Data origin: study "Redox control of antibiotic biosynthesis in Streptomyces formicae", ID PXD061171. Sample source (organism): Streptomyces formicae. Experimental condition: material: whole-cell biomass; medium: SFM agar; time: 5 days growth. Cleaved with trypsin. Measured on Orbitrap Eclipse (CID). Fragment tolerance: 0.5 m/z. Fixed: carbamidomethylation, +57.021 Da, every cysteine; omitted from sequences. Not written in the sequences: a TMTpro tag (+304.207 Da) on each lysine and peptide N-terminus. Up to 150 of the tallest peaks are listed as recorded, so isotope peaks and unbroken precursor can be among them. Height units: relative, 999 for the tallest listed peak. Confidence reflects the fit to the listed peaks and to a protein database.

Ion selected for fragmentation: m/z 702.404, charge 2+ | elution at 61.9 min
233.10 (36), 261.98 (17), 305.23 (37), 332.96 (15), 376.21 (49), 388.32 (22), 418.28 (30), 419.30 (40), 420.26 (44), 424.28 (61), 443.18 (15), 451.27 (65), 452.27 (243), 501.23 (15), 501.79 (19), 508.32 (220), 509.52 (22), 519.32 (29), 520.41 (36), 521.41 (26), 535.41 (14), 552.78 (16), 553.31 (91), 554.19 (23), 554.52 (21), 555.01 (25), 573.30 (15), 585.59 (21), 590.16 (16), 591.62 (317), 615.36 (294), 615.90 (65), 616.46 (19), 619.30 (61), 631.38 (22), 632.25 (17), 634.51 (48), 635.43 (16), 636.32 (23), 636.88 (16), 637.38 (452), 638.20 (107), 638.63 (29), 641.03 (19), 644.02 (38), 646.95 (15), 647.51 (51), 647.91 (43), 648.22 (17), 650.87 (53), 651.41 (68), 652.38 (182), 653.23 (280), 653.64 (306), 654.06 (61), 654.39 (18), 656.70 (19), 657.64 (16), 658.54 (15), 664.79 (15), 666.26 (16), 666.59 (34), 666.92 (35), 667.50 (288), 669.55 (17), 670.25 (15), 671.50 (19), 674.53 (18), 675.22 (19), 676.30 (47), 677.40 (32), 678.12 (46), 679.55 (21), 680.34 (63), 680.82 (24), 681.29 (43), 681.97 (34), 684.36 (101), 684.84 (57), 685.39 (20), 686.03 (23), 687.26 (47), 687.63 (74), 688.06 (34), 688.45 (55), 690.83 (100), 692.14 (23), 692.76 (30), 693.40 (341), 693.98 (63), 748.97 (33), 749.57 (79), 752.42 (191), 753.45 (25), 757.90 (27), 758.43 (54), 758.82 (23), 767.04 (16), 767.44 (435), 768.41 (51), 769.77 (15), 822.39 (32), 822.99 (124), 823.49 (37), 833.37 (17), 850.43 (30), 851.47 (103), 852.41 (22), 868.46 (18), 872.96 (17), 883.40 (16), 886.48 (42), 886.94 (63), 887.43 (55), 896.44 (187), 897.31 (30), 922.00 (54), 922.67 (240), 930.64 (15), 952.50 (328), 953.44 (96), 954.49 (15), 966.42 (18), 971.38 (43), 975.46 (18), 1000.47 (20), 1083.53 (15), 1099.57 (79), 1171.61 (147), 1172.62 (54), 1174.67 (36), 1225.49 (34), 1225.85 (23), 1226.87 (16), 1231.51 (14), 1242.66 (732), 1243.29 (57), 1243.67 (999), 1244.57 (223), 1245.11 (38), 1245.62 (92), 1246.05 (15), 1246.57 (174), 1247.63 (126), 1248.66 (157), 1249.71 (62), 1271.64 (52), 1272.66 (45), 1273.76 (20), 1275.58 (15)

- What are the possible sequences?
  FTVDEGK 99%

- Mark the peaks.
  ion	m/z
y1 +K	451.27
y2 +G	508.32
y3 +E	637.38
y4 +D	752.42
y5 +V	851.47
y6 +T	952.50
b1 +F	452.27
b2 +T	553.31
b3 +V	652.38
b4 +D	767.44
b5 +E	896.44
a1	424.28
precursor-H2O(2+)	693.40
y2 13C	509.52
b2 13C	554.19
y3 13C	638.20
y4 13C	753.45
b4 13C	768.41
y5 13C	852.41
b5 13C	897.31

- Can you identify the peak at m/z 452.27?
  The peak at m/z 452.27 belongs to b1, i.e. the first residue (F), charge 1+.

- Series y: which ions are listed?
  y1, y2, y3, y4, y5 and y6.

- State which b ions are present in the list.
  b1, b2, b3, b4 and b5.

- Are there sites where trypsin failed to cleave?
  Count: 0.